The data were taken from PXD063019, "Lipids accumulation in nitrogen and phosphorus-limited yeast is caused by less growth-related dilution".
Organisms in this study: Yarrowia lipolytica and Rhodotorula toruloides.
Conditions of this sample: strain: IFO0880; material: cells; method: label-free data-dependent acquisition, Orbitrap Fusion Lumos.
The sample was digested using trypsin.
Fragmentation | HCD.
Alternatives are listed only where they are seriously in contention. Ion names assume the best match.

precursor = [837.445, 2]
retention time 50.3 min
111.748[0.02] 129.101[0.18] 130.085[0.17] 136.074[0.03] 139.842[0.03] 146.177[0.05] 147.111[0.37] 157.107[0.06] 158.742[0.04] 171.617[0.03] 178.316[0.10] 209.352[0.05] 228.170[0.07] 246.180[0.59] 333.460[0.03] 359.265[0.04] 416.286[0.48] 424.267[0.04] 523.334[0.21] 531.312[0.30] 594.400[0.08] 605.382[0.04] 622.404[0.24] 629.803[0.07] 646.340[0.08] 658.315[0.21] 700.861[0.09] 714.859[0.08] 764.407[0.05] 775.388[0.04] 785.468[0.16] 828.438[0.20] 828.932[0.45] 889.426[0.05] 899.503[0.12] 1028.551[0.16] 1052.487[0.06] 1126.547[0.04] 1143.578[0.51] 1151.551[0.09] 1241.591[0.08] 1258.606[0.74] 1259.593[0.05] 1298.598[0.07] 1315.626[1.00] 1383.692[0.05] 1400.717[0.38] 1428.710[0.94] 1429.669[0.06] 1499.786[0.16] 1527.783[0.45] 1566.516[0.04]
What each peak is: y1 +K at 147.111; y2 +V at 246.180; y3 +I at 359.265; y4 +G at 416.286; y5 +N(+0.98) at 531.312; y6 +D at 646.340; y7 +E at 775.388; y8 +N at 889.426; y9 +Y at 1052.487; y10 +V at 1151.551; b4 at 424.267; b5 +V at 523.334; b6 +V at 622.404; b7 +Y at 785.468; b8 +N at 899.503; b9 +E at 1028.551; b10 +D at 1143.578; b11 +N(+0.98) at 1258.606; b11²⁺ at 629.803; b12 +G at 1315.626; b12²⁺ at 658.315; b13 +I at 1428.710; b13²⁺ at 714.859; b14 +V at 1527.783; y1-H2O at 129.101; y1-NH3 at 130.085; y2-H2O at 228.170; y14-H2O at 1499.786; b6-NH3 at 605.382; b10-NH3 at 1126.547; b11-NH3 at 1241.591; b12-NH3 at 1298.598; a13 at 1400.717; p-H2O²⁺ at 828.438; p-NH3²⁺ at 828.932; imm(Y) at 136.074
Match: RGPLVVYNEDN(+0.98)GIVK (0.99)
Elemental formula: C74H120N20O24
Monoisotopic mass: 1672.8784 Da
Matched intensity: 91%
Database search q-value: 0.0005
Residues the ladder does not order: R1-L4